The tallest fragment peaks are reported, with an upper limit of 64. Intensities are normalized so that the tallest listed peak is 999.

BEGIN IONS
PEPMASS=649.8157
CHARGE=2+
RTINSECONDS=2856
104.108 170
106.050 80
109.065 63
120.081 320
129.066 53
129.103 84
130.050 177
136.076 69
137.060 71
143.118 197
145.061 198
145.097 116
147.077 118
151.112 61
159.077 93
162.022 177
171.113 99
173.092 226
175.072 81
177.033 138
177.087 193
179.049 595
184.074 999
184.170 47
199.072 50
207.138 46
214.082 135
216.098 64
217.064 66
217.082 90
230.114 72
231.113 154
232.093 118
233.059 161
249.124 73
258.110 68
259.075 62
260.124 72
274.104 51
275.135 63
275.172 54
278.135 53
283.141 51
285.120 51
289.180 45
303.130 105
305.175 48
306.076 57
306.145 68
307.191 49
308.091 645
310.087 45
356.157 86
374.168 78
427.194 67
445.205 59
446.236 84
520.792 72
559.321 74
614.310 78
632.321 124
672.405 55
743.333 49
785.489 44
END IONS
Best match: SSGAAATQSLFTAS
Estimated confidence: high, 99%
PTMs: none; Calculated monoisotopic mass: 1297.6150 Da; Mass error: +1.4 ppm; Bond coverage: 8 of 13; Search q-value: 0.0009; Order not fixed by the main ion series: T7-F11
Assigned peaks: 106.050 -> y1+ +S | 177.087 -> y2+ +A | 278.135 -> y3+ +T | 175.072 -> b2+ +SS | 232.093 -> b3+ +G | 303.130 -> b4+ +A | 374.168 -> b5+ +A | 445.205 -> b6+ +A | 159.077 -> y2-H2O+ | 260.124 -> y3-H2O+ | 214.082 -> b3-H2O+ | 285.120 -> b4-H2O+ | 356.157 -> b5-H2O+ | 427.194 -> b6-H2O+ | 743.333 -> b9-H2O+ | 147.077 -> a2+ | 275.135 -> a4+ | 216.098 -> SGA internal | 120.081 -> immonium F
Probably mixed in: AVDTQLLLGNKQ, 2+, precursor 650.37. Ions: 171.113 -> b2+ | 275.172 -> y2+ | 446.236 -> y4+ | 559.321 -> y5+ | 672.405 -> y6+ | 785.489 -> y7+

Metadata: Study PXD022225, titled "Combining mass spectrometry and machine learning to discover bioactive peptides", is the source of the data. The specimen is from Mus musculus. Conditions of this sample: material: liver; strain: C57BL/KS; genotype: Lepr db/+; health: lean control; time: age 15 weeks. No protease was added before measurement. Peptide fragmentation: HCD.